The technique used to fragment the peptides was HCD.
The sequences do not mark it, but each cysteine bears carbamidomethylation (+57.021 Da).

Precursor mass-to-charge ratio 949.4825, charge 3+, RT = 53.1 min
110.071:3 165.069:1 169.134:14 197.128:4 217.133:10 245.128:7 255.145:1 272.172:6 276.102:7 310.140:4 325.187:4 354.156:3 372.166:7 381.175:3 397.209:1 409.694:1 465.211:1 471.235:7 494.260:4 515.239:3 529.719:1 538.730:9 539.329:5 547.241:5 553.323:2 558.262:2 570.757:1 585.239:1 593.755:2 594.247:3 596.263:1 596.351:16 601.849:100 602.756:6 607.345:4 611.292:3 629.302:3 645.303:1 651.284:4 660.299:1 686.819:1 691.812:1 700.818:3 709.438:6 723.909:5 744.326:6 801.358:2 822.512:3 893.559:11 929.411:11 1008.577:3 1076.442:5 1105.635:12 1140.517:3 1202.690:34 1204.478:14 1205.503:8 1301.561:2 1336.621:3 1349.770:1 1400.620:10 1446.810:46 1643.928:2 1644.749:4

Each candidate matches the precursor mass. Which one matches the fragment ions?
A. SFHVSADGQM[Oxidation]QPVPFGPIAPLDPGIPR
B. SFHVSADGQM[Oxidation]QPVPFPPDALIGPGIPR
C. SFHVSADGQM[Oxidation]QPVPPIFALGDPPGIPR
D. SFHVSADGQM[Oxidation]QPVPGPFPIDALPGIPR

Best fit: B

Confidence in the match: 0.99
Identified fragments:
272.17: y2
539.33: y5
596.35: y6
709.44: y7
822.51: y8
893.56: y9
1008.58: y10
1105.64: y11
553.32: y11 2+
1202.69: y12
601.85: y12 2+
1349.77: y13
1446.81: y14
723.91: y14 2+
372.17: b3
471.24: b4
558.26: b5
629.30: b6
744.33: b7
801.36: b8
929.41: b9
465.21: b9 2+
1076.44: b10
538.73: b10 2+
602.76: b11 2+
1301.56: b12
651.28: b12 2+
1400.62: b13
700.82: b13 2+
1644.75: b15
255.15: y2-NH3
354.16: b3-H2O
611.29: b6-H2O
529.72: b10-H2O 2+
593.76: b11-H2O 2+
594.25: b11-NH3 2+
1336.62: b13-CH4SO
691.81: b13-H2O 2+
169.13: internal PV-CO
197.13: internal PV
217.13: internal PF-CO
245.13: internal PF
276.10: internal QM[Oxidation]
310.14: internal PPD
325.19: internal QPV
381.18: internal PPDA
397.21: internal PDAL
494.26: internal PPDAL
607.35: internal PPDALI
110.07: imm(H)